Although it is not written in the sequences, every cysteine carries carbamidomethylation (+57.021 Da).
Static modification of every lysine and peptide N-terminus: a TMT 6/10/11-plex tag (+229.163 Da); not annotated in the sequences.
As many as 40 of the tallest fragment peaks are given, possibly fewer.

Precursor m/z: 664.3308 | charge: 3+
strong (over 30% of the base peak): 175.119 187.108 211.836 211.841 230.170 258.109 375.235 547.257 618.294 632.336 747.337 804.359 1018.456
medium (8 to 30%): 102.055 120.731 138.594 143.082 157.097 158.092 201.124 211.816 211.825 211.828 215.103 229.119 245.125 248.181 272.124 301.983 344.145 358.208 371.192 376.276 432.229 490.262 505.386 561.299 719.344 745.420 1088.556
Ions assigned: y1+ 175.119; y3+ 375.235; y4+ 490.262; y5+ 561.299; y6+ 632.336; y7+ 745.420; y10+ 1088.556; b2+ 432.229; b3+ 547.257; b4+ 618.294; b5+ 747.337; b6+ 804.359; b8+ 1018.456; y1-NH3+ 158.092; y2-NH3+ 245.125; y3-NH3+ 358.208; a5+ 719.344; int. AA 143.082; int. GV 157.097; int. VD-CO 187.108; int. LS 201.124; int. VD 215.103; int. VE 229.119; int. AEG 258.109; int. GVD 272.124; int. DVE 344.145; int. GVDV 371.192; E immonium 102.055; whole tag 230.170
Ranked matches:
1) SDDAEGVDVELAADLSR, 0.99
Monoisotopic mass: 1989.9694 Da
Mass error: +0.6 ppm
Share of listed intensity explained: 83%
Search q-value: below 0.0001
Measured neutral mass: 1989.971 Da
Residues the ladder does not order: S1-D2, V9-E10, L15-S16

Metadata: The sample derives from Drosophila melanogaster. Sample conditions: material: whole embryos; time: 3-5 h after egg laying (post-MZT); extract: iPOND streptavidin pull-down of EdU-labelled nascent chromatin; multiplexed conditions: EdU pulse and thymidine chase replicates. Proteins were cut into peptides with trypsin. Dissociation method: HCD.